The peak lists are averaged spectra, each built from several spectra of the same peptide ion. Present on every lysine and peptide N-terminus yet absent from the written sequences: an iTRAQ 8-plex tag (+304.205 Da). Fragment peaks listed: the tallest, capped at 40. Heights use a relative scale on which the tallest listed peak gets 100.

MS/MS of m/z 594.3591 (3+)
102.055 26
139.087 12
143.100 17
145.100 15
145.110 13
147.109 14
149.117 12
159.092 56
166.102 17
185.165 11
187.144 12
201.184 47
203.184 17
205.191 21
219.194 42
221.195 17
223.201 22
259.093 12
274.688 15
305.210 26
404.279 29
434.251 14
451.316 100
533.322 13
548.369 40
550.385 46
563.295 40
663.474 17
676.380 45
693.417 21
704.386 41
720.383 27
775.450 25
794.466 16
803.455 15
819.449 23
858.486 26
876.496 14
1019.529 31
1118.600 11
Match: VEGNVSEVLVK
Confidence: 99%
Modified residues: only the fixed ones | Formula: C65[13C]14H137N19[15N]2O24 | Explained intensity: 37% | Source protein: Multicopper oxidase CueO (cueO, P36649) | Residues: 475-485 | Residues whose order the peaks leave open: G3-N4, S6-E7
Peak assignments: 102.06 is imm(E), 305.21 is tag ion, 404.28 is b1, 451.32 is y1, 533.32 is b2, 550.39 is y2, 663.47 is y3, 704.39 is b4, 775.45 is a5, 803.46 is b5, 1019.53 is b7, 1118.60 is b8

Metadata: The analysed material came from Escherichia coli. The data were collected using HCD fragmentation.